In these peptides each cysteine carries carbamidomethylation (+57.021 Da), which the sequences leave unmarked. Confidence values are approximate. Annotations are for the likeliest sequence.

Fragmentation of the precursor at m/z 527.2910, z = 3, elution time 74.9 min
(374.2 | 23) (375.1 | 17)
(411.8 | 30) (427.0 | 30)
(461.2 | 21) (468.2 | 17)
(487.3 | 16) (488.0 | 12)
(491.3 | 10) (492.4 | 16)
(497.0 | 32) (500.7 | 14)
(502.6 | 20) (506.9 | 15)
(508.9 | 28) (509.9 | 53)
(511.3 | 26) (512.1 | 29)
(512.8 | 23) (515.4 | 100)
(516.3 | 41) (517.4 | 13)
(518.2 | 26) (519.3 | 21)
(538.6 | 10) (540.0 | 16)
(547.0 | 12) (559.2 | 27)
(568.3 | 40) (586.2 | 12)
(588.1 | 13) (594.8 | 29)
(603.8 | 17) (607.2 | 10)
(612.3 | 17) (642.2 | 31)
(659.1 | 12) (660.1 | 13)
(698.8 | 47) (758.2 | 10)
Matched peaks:
mz,ion
568.3,y10++
497.0,b9++
411.8,y7++
512.1,y9++
374.2,y3+
461.2,b8++
468.2,y8++
603.8,b11++
487.3,y4+
Assignment: ESEVLSLYATIINK
Est. probability: 99%
Chemical formula: C71H118N16O24 | Error: +0.4 ppm | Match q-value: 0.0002 | Order not fixed by the main ion series: E1-V4, I12-K14

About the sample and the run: The digesting enzyme was trypsin. These are CID spectra. Fragment tolerance: 0.5 m/z.